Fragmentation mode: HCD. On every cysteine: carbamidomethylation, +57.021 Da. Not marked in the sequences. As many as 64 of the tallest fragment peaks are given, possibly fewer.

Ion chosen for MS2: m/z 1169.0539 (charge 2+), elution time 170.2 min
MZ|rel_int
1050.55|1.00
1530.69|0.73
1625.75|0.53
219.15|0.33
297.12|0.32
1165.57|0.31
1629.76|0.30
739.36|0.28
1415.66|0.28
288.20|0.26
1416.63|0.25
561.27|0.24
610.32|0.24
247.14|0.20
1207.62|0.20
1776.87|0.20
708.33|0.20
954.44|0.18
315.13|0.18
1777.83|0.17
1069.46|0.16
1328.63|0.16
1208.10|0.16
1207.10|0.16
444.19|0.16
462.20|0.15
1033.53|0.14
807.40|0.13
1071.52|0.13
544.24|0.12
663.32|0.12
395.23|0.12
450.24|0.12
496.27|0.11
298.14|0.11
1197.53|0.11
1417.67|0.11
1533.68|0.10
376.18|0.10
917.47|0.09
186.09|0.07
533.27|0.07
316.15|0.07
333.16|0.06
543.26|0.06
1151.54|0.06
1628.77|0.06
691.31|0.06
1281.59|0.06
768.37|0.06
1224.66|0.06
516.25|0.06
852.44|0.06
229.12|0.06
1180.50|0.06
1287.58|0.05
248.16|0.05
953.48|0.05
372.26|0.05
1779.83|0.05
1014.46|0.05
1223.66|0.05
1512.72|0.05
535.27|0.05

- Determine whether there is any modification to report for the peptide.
  Modifications to report: none.

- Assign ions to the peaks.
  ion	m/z
y(9)	1050.55
y(13)	1530.69
a(2)	219.15
internal EGQ-H2O	297.12
y(10)	1165.57
y(14)	1629.76
y(6)	739.36
y(12)	1415.66
b(5)	561.27
y(5)	610.32
b(2)	247.14
y(15)	1776.87
b(6)	708.33
internal EGQ	315.13
y(11)	1328.63
internal EGQF	462.20
y(9)-NH3	1033.53
b(7)	807.40
b(5)-NH3	544.24
y(3)	395.23
y(4)	496.27
b(3)	376.18
internal GQ	186.09
a(5)	533.27
internal GQF	333.16
b(5)-H2O	543.26
b(6)-NH3	691.31
y(7)	852.44
internal VE	229.12
y(2)	248.16
y(8)	953.48

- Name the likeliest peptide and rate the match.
  FVEGQFVDSYDPTIENTFTK (confidence 0.99)